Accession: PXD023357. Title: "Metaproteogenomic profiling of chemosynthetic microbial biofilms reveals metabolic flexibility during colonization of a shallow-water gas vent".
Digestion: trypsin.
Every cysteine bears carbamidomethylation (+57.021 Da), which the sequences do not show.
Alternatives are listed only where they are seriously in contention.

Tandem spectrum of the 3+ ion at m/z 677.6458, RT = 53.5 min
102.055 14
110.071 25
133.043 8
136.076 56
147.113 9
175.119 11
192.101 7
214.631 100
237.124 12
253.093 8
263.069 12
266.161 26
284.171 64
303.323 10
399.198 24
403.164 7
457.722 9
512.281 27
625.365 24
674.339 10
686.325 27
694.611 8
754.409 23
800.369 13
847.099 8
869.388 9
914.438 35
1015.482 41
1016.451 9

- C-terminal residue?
  The residue is lysine (K).

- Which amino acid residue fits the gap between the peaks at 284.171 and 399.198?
  Spacing 115.027 -> aspartate (D), residue mass 115.027.

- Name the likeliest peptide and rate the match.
  YTGHQVNSETCELIDHK
Confidence in the match: 99%

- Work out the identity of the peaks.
  y2	284.171
Y immonium	136.076
y8	1015.482
y7	914.438
b6	686.325
y4	512.281
y2-H2O	266.161
H immonium	110.071
y5	625.365
y3	399.198
y6	754.409
E immonium	102.055
b7	800.369
a2	237.124
b8-H2O	869.388
y7 2+	457.722
y1	147.113
internal DH	253.093
C(cam) immonium	133.043
internal CEL	403.164

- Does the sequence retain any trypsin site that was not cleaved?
  None were missed.

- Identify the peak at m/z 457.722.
  The ion y7 2+ accounts for m/z 457.722: the last 7 residues (CELIDHK), charge 2+.

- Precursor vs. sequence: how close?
  -0.4 ppm, based on a calculated m/z of 677.6461.

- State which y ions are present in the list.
  y1, y2, y3, y4, y5, y6, y7 and y8.